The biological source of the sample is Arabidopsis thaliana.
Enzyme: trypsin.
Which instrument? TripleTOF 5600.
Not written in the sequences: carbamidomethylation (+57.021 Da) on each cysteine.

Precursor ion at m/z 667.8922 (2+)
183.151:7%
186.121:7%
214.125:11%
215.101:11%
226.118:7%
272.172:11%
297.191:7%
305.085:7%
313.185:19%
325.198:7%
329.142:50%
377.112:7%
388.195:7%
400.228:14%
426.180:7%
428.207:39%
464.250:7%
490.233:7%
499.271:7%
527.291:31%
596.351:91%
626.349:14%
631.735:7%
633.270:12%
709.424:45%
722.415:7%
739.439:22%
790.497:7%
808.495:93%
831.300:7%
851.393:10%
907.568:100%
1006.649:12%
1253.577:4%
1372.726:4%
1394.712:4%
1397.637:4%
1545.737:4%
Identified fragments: {"b2": 215.10, "int. PAG": 226.12, "y2": 272.17, "int. VNV": 313.19, "b3": 329.14, "b4": 428.21, "b5": 527.29, "y6": 596.35, "b6": 626.35, "y7": 709.42, "b7-NH3": 722.42, "b7": 739.44, "y8": 808.50, "y9": 907.57, "y10": 1006.65}
What it could be:
* DVNVVVIPAGVPR - 99%
Theoretical neutral mass: 1333.7718 Da | Bonds covered: 7 of 12 | Order taken from the database: D1-V2, P8-V11, P12-R13